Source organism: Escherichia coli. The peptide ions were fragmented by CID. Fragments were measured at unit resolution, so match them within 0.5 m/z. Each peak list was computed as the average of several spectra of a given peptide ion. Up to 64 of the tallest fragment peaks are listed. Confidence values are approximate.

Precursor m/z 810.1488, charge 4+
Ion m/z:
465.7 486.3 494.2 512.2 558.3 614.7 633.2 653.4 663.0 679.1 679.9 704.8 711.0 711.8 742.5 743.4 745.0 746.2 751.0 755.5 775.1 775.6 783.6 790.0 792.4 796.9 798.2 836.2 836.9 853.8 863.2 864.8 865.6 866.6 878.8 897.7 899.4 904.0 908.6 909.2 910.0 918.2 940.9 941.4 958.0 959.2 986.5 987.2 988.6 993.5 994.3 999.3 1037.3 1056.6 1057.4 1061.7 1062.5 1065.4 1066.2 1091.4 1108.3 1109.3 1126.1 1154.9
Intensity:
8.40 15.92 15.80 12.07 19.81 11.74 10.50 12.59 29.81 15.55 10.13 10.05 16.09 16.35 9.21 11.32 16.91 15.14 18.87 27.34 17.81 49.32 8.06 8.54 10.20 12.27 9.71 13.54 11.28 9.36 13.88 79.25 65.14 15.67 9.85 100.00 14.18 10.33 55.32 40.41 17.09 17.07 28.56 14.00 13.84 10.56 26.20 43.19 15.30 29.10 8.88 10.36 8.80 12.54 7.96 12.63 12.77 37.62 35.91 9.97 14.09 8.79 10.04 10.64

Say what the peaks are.
y5 486.3
y6 +M[Oxidation] 633.2
y18^2+ 864.8
y19^2+ +S 908.6
y20^2+ +V 958.0
y21^2+ +G 986.5
y22^2+ +T 1037.3
y23^2+ +G 1065.4
b19^2+ 941.4
b23^2+ 1126.1
b24^2+ +G 1154.9
b5-18 512.2
y11^2+ or y17^3+ 558.3

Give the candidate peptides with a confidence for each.
ELSAEGFNFIGTGVSGGEEGALKGPSIM[Oxidation]PGGQK, 99%